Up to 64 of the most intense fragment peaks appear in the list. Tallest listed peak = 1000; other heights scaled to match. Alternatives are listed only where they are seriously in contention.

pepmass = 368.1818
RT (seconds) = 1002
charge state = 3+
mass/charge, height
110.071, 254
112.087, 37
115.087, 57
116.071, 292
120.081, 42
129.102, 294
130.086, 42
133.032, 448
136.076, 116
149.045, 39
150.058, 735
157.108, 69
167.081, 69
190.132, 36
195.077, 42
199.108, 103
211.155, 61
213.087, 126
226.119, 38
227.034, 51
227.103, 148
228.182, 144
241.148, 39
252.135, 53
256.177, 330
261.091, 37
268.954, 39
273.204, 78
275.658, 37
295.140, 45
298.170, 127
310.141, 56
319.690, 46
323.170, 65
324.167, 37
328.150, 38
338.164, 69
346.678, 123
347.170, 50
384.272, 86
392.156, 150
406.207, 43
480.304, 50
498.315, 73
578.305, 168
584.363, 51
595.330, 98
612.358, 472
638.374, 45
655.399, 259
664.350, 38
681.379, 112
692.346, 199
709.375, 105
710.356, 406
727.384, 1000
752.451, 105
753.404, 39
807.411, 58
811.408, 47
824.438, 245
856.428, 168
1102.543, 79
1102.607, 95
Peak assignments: 112.09 -> imm(R-NH3); 120.08 -> b2-NH3 2+; 150.06 -> y1; 199.11 -> PE-CO internal; 213.09 -> DP internal; 227.10 -> PE internal; 228.18 -> a2; 241.15 -> b4-NH3 2+; 256.18 -> b2; 261.09 -> y2-H2O; 298.17 -> b5-NH3 2+; 384.27 -> b3; 480.30 -> b4-H2O; 498.32 -> b4; 584.36 -> a5; 595.33 -> b5-NH3; 612.36 -> b5; 709.38 -> b6-H2O; 710.36 -> b6-NH3; 727.38 -> b6; 807.41 -> b7-NH3; 824.44 -> b7
Leading candidate: RVKNNDPEM (confidence 0.99)
PTMs: none | Chemical formula: C44H75N15O16S | Backbone bonds with an ion: 7 of 8 | Protein match: Leiomodin-1 (LMOD1, P29536) | Residues: 324-332 | Species: Homo sapiens | Measured neutral mass: 1101.524 Da

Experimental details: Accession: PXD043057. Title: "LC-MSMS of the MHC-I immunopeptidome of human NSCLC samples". Source organism: Homo sapiens. Sample details: material: lung tumor tissue; clinical group: non-small cell lung carcinoma; extract: MHC class I immunoprecipitation (W6/32), eluted peptides. These are peptides measured without any protease digest. Tandem mass spectra were obtained on orbitrap.